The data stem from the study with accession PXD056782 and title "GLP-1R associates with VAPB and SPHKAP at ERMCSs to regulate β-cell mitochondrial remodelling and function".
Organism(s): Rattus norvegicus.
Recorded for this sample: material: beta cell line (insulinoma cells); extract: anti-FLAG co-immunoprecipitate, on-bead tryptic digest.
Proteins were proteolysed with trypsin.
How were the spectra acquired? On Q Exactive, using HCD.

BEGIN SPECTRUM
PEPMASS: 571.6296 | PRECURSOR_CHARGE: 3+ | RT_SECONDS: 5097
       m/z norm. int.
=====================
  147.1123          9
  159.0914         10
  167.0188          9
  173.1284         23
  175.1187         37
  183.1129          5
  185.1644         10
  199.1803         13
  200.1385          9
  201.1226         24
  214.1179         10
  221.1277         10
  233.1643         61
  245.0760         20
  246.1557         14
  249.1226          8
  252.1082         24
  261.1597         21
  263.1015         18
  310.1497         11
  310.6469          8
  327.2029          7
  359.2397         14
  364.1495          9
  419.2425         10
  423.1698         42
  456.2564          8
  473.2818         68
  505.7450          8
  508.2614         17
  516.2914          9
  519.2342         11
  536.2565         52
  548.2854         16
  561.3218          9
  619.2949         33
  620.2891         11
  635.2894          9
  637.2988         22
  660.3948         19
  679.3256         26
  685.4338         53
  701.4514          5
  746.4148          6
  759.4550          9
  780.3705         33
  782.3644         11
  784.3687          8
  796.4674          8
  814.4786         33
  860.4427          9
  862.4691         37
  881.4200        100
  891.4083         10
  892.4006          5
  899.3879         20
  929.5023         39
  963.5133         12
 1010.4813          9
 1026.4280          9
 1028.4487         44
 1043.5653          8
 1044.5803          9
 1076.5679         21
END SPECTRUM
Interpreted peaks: y1 = 175.1187 | int VN = 214.1179 | int TF-CO = 221.1277 | int DE = 245.0760 | y2 = 246.1557 | int TF = 249.1226 | b2 = 252.1082 | int FD = 263.1015 | b6-H2O^2+ = 310.1497 | int IVN = 327.2029 | y3 = 359.2397 | int TFD = 364.1495 | b4 = 423.1698 | y4-NH3 = 456.2564 | y4 = 473.2818 | a5 = 508.2614 | b5-NH3 = 519.2342 | b5 = 536.2565 | b6-H2O = 619.2949 | b6 = 637.2988 | y6 = 685.4338 | b7 = 784.3687 | y7-H2O = 796.4674 | y7 = 814.4786 | y8 = 929.5023 | b9 = 1028.4487 | y9 = 1076.5679
Sequence: HNGNITFDEIVNIAR
Conf.: 0.99
Runners-up: nothing close
Backbone bonds with an ion: 11 of 14 | Measured neutral mass: 1711.867 Da | Residues the ladder does not order: H1-N2, G3-N4, I10-V11